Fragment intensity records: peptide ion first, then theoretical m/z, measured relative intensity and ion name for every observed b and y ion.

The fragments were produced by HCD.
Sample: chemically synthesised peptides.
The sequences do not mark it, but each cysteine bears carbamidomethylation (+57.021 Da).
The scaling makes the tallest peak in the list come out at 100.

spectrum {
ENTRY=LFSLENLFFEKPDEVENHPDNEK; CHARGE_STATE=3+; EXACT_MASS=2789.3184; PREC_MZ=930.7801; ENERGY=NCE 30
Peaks
Peak: 602.278, Intensity: 100 <y5>
Peak: 1265.590, Intensity: 89 <y21++>
Peak: 261.160, Intensity: 67 <b2>
Peak: 348.192, Intensity: 53 <b3>
Peak: 987.447, Intensity: 52 <y16++>
Peak: 1422.613, Intensity: 51 <y12>
Peak: 913.913, Intensity: 49 <y15++>
Peak: 1101.011, Intensity: 37 <y18++>
Peak: 1165.532, Intensity: 33 <y19++>
Peak: 711.810, Intensity: 29 <y12++>
Peak: 390.198, Intensity: 26 <y3>
Peak: 1222.074, Intensity: 23 <y20++>
Peak: 775.858, Intensity: 23 <y13++>
Peak: 1043.990, Intensity: 23 <y17++>
Peak: 147.113, Intensity: 21 <y1>
Peak: 704.361, Intensity: 18 <b6>
Peak: 853.380, Intensity: 16 <y7>
Peak: 739.337, Intensity: 15 <y6>
Peak: 817.445, Intensity: 14 <b7>
Peak: 427.194, Intensity: 13 <y7++>
Peak: 840.379, Intensity: 12 <y14++>
}

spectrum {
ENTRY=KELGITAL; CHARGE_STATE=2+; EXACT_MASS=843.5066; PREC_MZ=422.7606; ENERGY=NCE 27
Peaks
Peak: 713.419, Intensity: 100 <b7>
Peak: 132.102, Intensity: 87 <y1>
Peak: 642.382, Intensity: 63 <b6>
Peak: 203.139, Intensity: 49 <y2>
Peak: 541.334, Intensity: 47 <b5>
Peak: 304.187, Intensity: 16 <y3>
Peak: 371.229, Intensity: 9 <b3>
Peak: 428.250, Intensity: 9 <b4>
Peak: 258.145, Intensity: 6 <b2>
Peak: 321.695, Intensity: 5 <b6++>
Peak: 357.213, Intensity: 2 <b7++>
Peak: 474.292, Intensity: 1 <y5>
Peak: 587.376, Intensity: 1 <y6>
}

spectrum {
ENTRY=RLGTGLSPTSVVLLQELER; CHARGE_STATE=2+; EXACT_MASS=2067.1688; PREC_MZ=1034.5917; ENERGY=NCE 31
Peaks
Peak: 175.119, Intensity: 100 <y1>
Peak: 417.246, Intensity: 39 <y3>
Peak: 1168.668, Intensity: 27 <b12>
Peak: 584.838, Intensity: 24 <b12++>
Peak: 1383.784, Intensity: 24 <y12>
Peak: 1281.753, Intensity: 24 <b13>
Peak: 641.380, Intensity: 21 <b13++>
Peak: 685.399, Intensity: 19 <b7>
Peak: 1394.837, Intensity: 18 <b14>
Peak: 1651.938, Intensity: 17 <b16>
Peak: 1069.600, Intensity: 15 <b11>
Peak: 883.500, Intensity: 13 <b9>
Peak: 598.367, Intensity: 12 <b6>
Peak: 697.922, Intensity: 7 <b14++>
Peak: 826.473, Intensity: 7 <b16++>
Peak: 1894.064, Intensity: 7 <b18>
Peak: 999.583, Intensity: 6 <y8>
Peak: 535.304, Intensity: 6 <b11++>
Peak: 674.347, Intensity: 6 <y5>
Peak: 270.192, Intensity: 6 <b2>
Peak: 1470.816, Intensity: 5 <y13>
Peak: 970.532, Intensity: 5 <b10>
}

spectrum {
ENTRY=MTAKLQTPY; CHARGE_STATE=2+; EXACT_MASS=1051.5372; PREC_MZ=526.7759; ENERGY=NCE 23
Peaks
Peak: 279.134, Intensity: 100 <y2>
Peak: 774.418, Intensity: 61 <b7>
Peak: 820.456, Intensity: 21 <y7>
Peak: 380.182, Intensity: 17 <y3>
Peak: 233.095, Intensity: 15 <b2>
Peak: 673.370, Intensity: 14 <b6>
Peak: 921.504, Intensity: 13 <y8>
Peak: 436.239, Intensity: 7 <b8++>
Peak: 749.419, Intensity: 4 <y6>
Peak: 545.312, Intensity: 3 <b5>
Peak: 387.713, Intensity: 3 <b7++>
Peak: 432.228, Intensity: 2 <b4>
Peak: 461.256, Intensity: 2 <y8++>
Peak: 182.081, Intensity: 1 <y1>
Peak: 508.240, Intensity: 1 <y4>
Peak: 621.324, Intensity: 1 <y5>
Peak: 304.133, Intensity: 1 <b3>
Peak: 410.732, Intensity: 1 <y7++>
Peak: 871.471, Intensity: 1 <b8>
Peak: 337.189, Intensity: 1 <b6++>
}

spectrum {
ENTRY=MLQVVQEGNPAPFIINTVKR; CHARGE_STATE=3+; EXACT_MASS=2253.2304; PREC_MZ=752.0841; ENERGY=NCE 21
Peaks
Peak: 842.462, Intensity: 100 <y15++>
Peak: 891.997, Intensity: 84 <y16++>
Peak: 713.912, Intensity: 51 <y13++>
Peak: 373.190, Intensity: 48 <b3>
Peak: 941.531, Intensity: 42 <y17++>
Peak: 778.433, Intensity: 39 <y14++>
Peak: 472.259, Intensity: 38 <b4>
Peak: 571.327, Intensity: 34 <b5>
Peak: 1005.560, Intensity: 14 <y18++>
Peak: 828.428, Intensity: 13 <b7>
Peak: 544.335, Intensity: 12 <y9++>
Peak: 628.380, Intensity: 11 <y11++>
Peak: 1087.662, Intensity: 11 <y9>
Peak: 245.132, Intensity: 9 <b2>
Peak: 685.401, Intensity: 8 <y12++>
Peak: 699.386, Intensity: 8 <b6>
Peak: 999.493, Intensity: 6 <b9>
Peak: 885.450, Intensity: 3 <b8>
Peak: 175.119, Intensity: 2 <y1>
Peak: 1255.752, Intensity: 2 <y11>
Peak: 617.373, Intensity: 1 <y5>
}

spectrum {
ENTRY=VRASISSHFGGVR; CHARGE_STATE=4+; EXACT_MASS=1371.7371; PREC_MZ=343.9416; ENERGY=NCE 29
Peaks
Peak: 535.299, Intensity: 100 <y5>
Peak: 414.246, Intensity: 90 <b4>
Peak: 336.682, Intensity: 90 <y6++>
Peak: 388.230, Intensity: 65 <y4>
Peak: 423.714, Intensity: 64 <y8++>
Peak: 175.119, Intensity: 43 <y1>
Peak: 380.198, Intensity: 42 <y7++>
Peak: 480.257, Intensity: 14 <y9++>
Peak: 672.358, Intensity: 13 <y6>
Peak: 256.177, Intensity: 11 <b2>
Peak: 759.390, Intensity: 10 <y7>
Peak: 274.187, Intensity: 10 <y2>
Peak: 327.214, Intensity: 9 <b3>
Peak: 425.230, Intensity: 9 <y12+++>
Peak: 331.209, Intensity: 5 <y3>
Peak: 527.330, Intensity: 5 <b5>
Peak: 207.627, Intensity: 2 <b4++>
Peak: 846.422, Intensity: 2 <y8>
Peak: 367.193, Intensity: 1 <b11+++>
Peak: 282.812, Intensity: 1 <y8+++>
}

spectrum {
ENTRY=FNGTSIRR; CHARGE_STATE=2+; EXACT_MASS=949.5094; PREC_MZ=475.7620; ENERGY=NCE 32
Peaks
Peak: 175.119, Intensity: 100 <y1>
Peak: 402.228, Intensity: 82 <y7++>
Peak: 262.119, Intensity: 47 <b2>
Peak: 689.405, Intensity: 42 <y6>
Peak: 776.405, Intensity: 36 <b7>
Peak: 345.206, Intensity: 32 <y6++>
Peak: 531.336, Intensity: 17 <y4>
Peak: 319.140, Intensity: 16 <b3>
Peak: 803.448, Intensity: 15 <y7>
Peak: 632.384, Intensity: 7 <y5>
Peak: 316.696, Intensity: 7 <y5++>
Peak: 444.304, Intensity: 5 <y3>
Peak: 331.220, Intensity: 5 <y2>
Peak: 266.172, Intensity: 4 <y4++>
Peak: 420.188, Intensity: 2 <b4>
}

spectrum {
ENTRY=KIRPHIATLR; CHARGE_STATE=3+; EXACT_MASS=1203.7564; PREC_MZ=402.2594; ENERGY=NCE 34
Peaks
Peak: 538.838, Intensity: 100 <y9++>
Peak: 460.288, Intensity: 96 <y4>
Peak: 175.119, Intensity: 36 <y1>
Peak: 573.372, Intensity: 27 <y5>
Peak: 482.296, Intensity: 27 <y8++>
Peak: 389.251, Intensity: 27 <y3>
Peak: 632.399, Intensity: 22 <b5>
Peak: 316.703, Intensity: 22 <b5++>
Peak: 807.484, Intensity: 13 <y7>
Peak: 404.245, Intensity: 9 <y7++>
Peak: 288.203, Intensity: 5 <y2>
Peak: 355.719, Intensity: 5 <y6++>
Peak: 373.245, Intensity: 5 <b6++>
Peak: 398.287, Intensity: 3 <b3>
Peak: 408.764, Intensity: 2 <b7++>
Peak: 710.431, Intensity: 2 <y6>
Peak: 459.288, Intensity: 2 <b8++>
Peak: 287.190, Intensity: 2 <y5++>
Peak: 242.186, Intensity: 1 <b2>
}

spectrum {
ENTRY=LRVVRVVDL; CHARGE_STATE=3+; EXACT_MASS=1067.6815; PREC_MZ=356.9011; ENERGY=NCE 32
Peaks
Peak: 469.301, Intensity: 100 <b8++>
Peak: 312.719, Intensity: 94 <b5++>
Peak: 132.102, Intensity: 32 <y1>
Peak: 362.253, Intensity: 25 <b6++>
Peak: 411.787, Intensity: 14 <b7++>
Peak: 468.329, Intensity: 8 <b4>
Peak: 270.192, Intensity: 8 <b2>
Peak: 369.261, Intensity: 5 <b3>
Peak: 247.129, Intensity: 4 <y2>
}

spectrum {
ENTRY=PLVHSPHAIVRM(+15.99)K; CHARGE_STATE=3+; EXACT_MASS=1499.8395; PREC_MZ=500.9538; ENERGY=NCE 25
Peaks
Peak: 645.859, Intensity: 100 <y11++>
Peak: 596.324, Intensity: 53 <y10++>
Peak: 702.401, Intensity: 44 <y12++>
Peak: 211.144, Intensity: 38 <b2>
Peak: 420.230, Intensity: 22 <b8++>
Peak: 384.711, Intensity: 20 <b7++>
Peak: 527.795, Intensity: 19 <y9++>
Peak: 733.439, Intensity: 15 <y6>
Peak: 662.402, Intensity: 13 <y5>
Peak: 310.213, Intensity: 10 <b3>
Peak: 549.318, Intensity: 8 <y4>
Peak: 967.551, Intensity: 8 <y8>
Peak: 484.279, Intensity: 8 <y8++>
Peak: 476.772, Intensity: 7 <b9++>
Peak: 435.753, Intensity: 6 <y7++>
Peak: 367.223, Intensity: 5 <y6++>
Peak: 447.271, Intensity: 3 <b4>
Peak: 147.113, Intensity: 3 <y1>
Peak: 450.249, Intensity: 2 <y3>
}

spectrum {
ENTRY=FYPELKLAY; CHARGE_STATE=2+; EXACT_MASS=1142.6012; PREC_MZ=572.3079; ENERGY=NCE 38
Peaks
Peak: 182.081, Intensity: 100 <y1>
Peak: 417.242, Intensity: 67 <y7++>
Peak: 494.297, Intensity: 39 <y4>
Peak: 607.381, Intensity: 37 <y5>
Peak: 833.477, Intensity: 29 <y7>
Peak: 736.424, Intensity: 24 <y6>
Peak: 253.118, Intensity: 22 <y2>
Peak: 311.139, Intensity: 11 <b2>
Peak: 366.202, Intensity: 6 <y3>
}

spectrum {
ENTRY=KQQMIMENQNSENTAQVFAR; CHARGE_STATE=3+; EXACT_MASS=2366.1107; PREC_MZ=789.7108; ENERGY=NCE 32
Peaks
Peak: 906.479, Intensity: 100 <y8>
Peak: 620.352, Intensity: 65 <y5>
Peak: 629.344, Intensity: 65 <b5>
Peak: 393.224, Intensity: 65 <y3>
Peak: 792.436, Intensity: 57 <y7>
Peak: 1035.522, Intensity: 48 <y9>
Peak: 1122.554, Intensity: 48 <y10>
Peak: 175.119, Intensity: 41 <y1>
Peak: 492.293, Intensity: 41 <y4>
Peak: 760.384, Intensity: 40 <b6>
Peak: 246.156, Intensity: 40 <y2>
Peak: 1236.597, Intensity: 37 <y11>
Peak: 516.260, Intensity: 25 <b4>
Peak: 257.161, Intensity: 23 <b2>
Peak: 666.805, Intensity: 21 <b11++>
}

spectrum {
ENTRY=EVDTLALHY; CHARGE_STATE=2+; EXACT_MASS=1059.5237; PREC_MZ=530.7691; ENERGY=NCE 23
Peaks
Peak: 503.261, Intensity: 100 <y4>
Peak: 832.420, Intensity: 46 <y7>
Peak: 616.345, Intensity: 41 <y5>
Peak: 432.224, Intensity: 26 <y3>
Peak: 229.118, Intensity: 21 <b2>
Peak: 319.140, Intensity: 18 <y2>
Peak: 717.393, Intensity: 16 <y6>
Peak: 416.714, Intensity: 9 <y7++>
Peak: 182.081, Intensity: 7 <y1>
Peak: 359.200, Intensity: 6 <y6++>
Peak: 445.193, Intensity: 4 <b4>
Peak: 344.145, Intensity: 3 <b3>
Peak: 558.277, Intensity: 2 <b5>
Peak: 879.457, Intensity: 2 <b8>
Peak: 440.232, Intensity: 2 <b8++>
Peak: 466.248, Intensity: 2 <y8++>
Peak: 629.314, Intensity: 1 <b6>
Peak: 931.488, Intensity: 1 <y8>
Peak: 308.676, Intensity: 1 <y5++>
Peak: 742.398, Intensity: 1 <b7>
}

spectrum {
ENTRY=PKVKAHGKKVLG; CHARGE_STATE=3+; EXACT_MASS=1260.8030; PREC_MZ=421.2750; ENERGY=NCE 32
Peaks
Peak: 518.835, Intensity: 100 <y10++>
Peak: 582.882, Intensity: 52 <y11++>
Peak: 189.123, Intensity: 50 <y2>
Peak: 469.301, Intensity: 39 <y9++>
Peak: 537.351, Intensity: 39 <b10++>
Peak: 226.155, Intensity: 35 <b2>
Peak: 809.499, Intensity: 27 <y8>
Peak: 487.817, Intensity: 25 <b9++>
Peak: 601.403, Intensity: 22 <y6>
Peak: 325.223, Intensity: 21 <b3>
}